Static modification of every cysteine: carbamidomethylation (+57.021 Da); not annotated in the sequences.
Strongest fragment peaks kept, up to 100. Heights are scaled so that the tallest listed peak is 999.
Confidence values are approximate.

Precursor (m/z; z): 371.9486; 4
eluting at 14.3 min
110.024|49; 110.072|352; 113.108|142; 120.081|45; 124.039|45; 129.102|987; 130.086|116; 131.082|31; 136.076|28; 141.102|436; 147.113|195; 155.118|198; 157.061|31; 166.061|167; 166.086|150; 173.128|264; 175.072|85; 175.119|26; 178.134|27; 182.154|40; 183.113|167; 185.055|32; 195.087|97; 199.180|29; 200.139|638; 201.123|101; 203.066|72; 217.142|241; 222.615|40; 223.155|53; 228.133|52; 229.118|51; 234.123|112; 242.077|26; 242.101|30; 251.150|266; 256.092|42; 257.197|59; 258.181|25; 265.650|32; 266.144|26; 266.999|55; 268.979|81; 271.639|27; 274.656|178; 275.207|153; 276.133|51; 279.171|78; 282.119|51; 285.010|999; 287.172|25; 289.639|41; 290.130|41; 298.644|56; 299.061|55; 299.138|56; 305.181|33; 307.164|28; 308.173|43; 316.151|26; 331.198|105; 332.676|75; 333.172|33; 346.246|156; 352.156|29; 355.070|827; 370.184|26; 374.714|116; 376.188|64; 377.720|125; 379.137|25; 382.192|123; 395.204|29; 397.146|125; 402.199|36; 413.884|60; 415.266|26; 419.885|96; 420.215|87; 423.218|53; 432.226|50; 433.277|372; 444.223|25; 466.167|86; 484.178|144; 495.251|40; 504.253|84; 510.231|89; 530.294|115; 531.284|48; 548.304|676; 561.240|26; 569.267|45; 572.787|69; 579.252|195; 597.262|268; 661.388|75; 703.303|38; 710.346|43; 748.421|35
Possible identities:
- NIIHGSDSLDSAKK (very strong)
Mods: none; Monoisotopic mass: 1483.7631 Da; Protein match: Nucleoside diphosphate kinase (nme1, B5DGC6); Location: 115-128; Observed mass: 1483.765 Da; Residues whose order the peaks leave open: N1-I2, G5-S6
Peak assignments:
mz,ion
110.072,Imm-H
129.102,y1-H2O
130.086,y1-NH3
147.113,y1
200.139,a2
217.142,y4^2
228.133,b2
257.197,y2-H2O
258.181,y2-NH3
265.650,y5-H2O^2
266.144,y5-NH3^2
274.656,y5^2
275.207,y2
282.119,int. HGS
287.172,int. SAK
308.173,int. IHG
316.151,int. DSL
331.198,y6^2
346.246,y3
374.714,y7^2
382.192,y11^3
395.204,int. IHGS
397.146,int. HGSD
402.199,int. DSAK
415.266,y4-H2O
419.885,y12^3
423.218,y8-H2O^2
432.226,y8^2
433.277,y4
495.251,y10-H2O^2
504.253,y10^2
530.294,y5-H2O
548.304,y5
572.787,y11^2
661.388,y6
748.421,y7

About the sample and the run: Taxon: Salmo salar. Conditions of this sample: material: blood serum. The digesting enzyme was trypsin. Recorded with HCD fragmentation (instrument: Q Exactive).